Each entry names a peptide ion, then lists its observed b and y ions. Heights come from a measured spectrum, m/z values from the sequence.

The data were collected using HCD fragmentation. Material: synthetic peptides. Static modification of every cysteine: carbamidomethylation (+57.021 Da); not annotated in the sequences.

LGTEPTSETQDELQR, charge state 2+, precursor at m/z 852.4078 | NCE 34
171.113	124 = b2
175.119	123 = y1
272.160	134 = b3
303.178	43 = y2
401.203	45 = b4
416.262	64 = y3
545.304	119 = y4
603.784	12 = y10++
652.310	210 = y11++
660.331	77 = y5
788.390	146 = y6
889.437	240 = y7
1018.480	120 = y8
1105.512	280 = y9
1206.560	186 = y10
1303.612	999 = y11
1432.655	41 = y12
1590.724	14 = y14

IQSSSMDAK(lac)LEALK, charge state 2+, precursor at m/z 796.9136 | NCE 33
147.113	118 = y1
242.150	598 = b2
260.197	89 = y2
329.182	138 = b3
331.234	137 = y3
460.277	240 = y4
573.361	254 = y5
773.477	86 = y6
844.514	262 = y7
959.541	273 = y8
1020.467	25 = b9
1090.581	208 = y9
1177.613	233 = y10
1264.645	233 = y11
1351.677	999 = y12
1479.736	25 = y13

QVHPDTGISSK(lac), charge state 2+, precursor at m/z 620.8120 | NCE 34
110.071	999 = immonium H
228.134	69 = b2
365.193	255 = b3
507.249	260 = y9++
563.304	186 = y5
664.351	265 = y6
779.378	102 = y7
876.431	907 = y8
1013.490	184 = y9

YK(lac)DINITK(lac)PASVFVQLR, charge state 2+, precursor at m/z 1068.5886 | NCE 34
175.119	198 = y1
288.203	79 = y2
364.187	212 = b2
416.262	59 = y3
479.214	454 = b3
515.330	29 = y4
592.298	45 = b4
662.398	59 = y5
706.341	61 = b5
819.425	38 = b6
848.499	40 = y7
919.536	30 = y8
1016.589	999 = y9
1120.589	24 = b8
1216.705	234 = y10
1317.753	581 = y11
1430.837	103 = y12
1544.880	223 = y13
1657.964	37 = y14
1772.990	77 = y15

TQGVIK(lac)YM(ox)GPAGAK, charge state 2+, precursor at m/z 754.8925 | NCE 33
147.113	612 = y1
218.150	270 = y2
230.114	917 = b2
275.171	182 = y3
287.135	999 = b3
386.203	388 = b4
443.261	249 = y5
500.283	650 = y6
505.255	380 = b8++
647.318	238 = y7
810.381	680 = y8
1010.498	820 = y9
1123.582	969 = y10
1279.672	602 = y12

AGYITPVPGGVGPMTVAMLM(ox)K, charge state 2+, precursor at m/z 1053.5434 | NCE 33
147.113	188 = y1
292.129	999 = b3
294.148	288 = y2
405.213	239 = b4
407.232	167 = y3
506.261	303 = b5
538.273	195 = y4
609.310	195 = y5
702.856	246 = y14++
809.426	140 = y7
989.514	289 = y19++
1018.025	289 = y20++
1094.541	231 = y10
1404.705	460 = y14
1959.974	161 = b20

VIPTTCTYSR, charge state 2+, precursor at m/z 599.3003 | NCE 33
175.119	54 = y1
213.160	298 = b2
262.151	20 = y2
310.213	10 = b3
394.174	17 = y6++
425.214	51 = y3
493.224	608 = y8++
526.262	81 = y4
686.293	160 = y5
787.340	524 = y6
888.388	411 = y7
985.441	999 = y8

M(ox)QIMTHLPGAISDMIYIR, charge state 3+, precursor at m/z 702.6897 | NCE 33
175.119	137 = y1
276.101	235 = b2
288.203	33 = y2
348.199	13 = y5++
379.670	156 = b6++
389.185	188 = b3
436.212	41 = b7++
451.266	178 = y3
513.249	76 = b9++
520.226	36 = b4
548.768	54 = b10++
564.350	191 = y4
618.326	215 = y11++
621.273	59 = b5
695.391	398 = y5
706.339	14 = b13++
758.332	201 = b6
810.418	247 = y6
871.416	184 = b7
897.450	863 = y7
1010.534	257 = y8
1025.491	18 = b9
1081.571	116 = y9
1096.528	83 = b10
1138.593	322 = y10
1235.645	999 = y11
1348.729	61 = y12